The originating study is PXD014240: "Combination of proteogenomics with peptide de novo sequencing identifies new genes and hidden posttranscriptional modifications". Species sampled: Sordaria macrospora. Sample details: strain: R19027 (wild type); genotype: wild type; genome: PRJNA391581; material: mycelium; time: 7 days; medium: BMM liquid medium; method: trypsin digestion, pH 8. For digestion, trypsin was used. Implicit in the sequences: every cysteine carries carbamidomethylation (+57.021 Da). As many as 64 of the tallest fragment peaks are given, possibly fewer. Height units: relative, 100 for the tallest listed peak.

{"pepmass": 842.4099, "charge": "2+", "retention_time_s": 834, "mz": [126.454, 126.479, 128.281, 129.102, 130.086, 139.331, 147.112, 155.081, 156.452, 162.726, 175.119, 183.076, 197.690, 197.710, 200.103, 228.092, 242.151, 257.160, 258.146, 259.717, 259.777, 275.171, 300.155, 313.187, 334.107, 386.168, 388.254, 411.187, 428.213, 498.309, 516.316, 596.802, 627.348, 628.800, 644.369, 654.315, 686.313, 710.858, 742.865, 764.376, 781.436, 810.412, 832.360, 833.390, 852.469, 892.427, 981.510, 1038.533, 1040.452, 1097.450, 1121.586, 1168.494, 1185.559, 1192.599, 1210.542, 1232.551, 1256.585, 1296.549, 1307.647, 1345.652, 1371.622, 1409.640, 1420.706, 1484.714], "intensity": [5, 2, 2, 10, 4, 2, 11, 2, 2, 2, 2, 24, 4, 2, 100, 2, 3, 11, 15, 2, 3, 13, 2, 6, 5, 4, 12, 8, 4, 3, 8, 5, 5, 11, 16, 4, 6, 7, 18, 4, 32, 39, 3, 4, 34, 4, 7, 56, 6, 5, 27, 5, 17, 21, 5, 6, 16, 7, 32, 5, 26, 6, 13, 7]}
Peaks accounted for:
ion	m/z
y1-H2O	129.10
y1-NH3	130.09
y1	147.11
b2-NH3	183.08
b2	200.10
QI internal	242.15
y2-H2O	257.16
y2-NH3	258.15
y2	275.17
IDA internal	300.16
b3	313.19
DAM[+15.9949] internal	334.11
y3	388.25
b4-NH3	411.19
b4	428.21
y4	516.32
y11-CH4SO 2+	596.80
y5-NH3	627.35
y11 2+	628.80
y5	644.37
y12-CH4SO 2+	654.32
y12 2+	686.31
y13-CH4SO 2+	710.86
y13 2+	742.87
y6	781.44
prec-CH4SO 2+	810.41
b8	832.36
prec-H2O 2+	833.39
y7	852.47
y8	981.51
y9	1038.53
b10	1040.45
b11	1168.49
y10	1185.56
y11-CH4SO	1192.60
y11	1256.59
b12	1296.55
b13-CH4SO	1345.65
y12	1371.62
b13	1409.64
y13-CH4SO	1420.71
y13	1484.71
Best candidate: AQIDAM[+15.9949]GEAHQQLQK
Assignment confidence: 0.99
Mods: oxidation on M6
Molecular formula: C69H114N22O25S
Calculated mass: 1682.8046 Da
Error: +0.4 ppm
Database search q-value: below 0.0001
Species: Sordaria macrospora
Precursor neutral mass: 1682.805 Da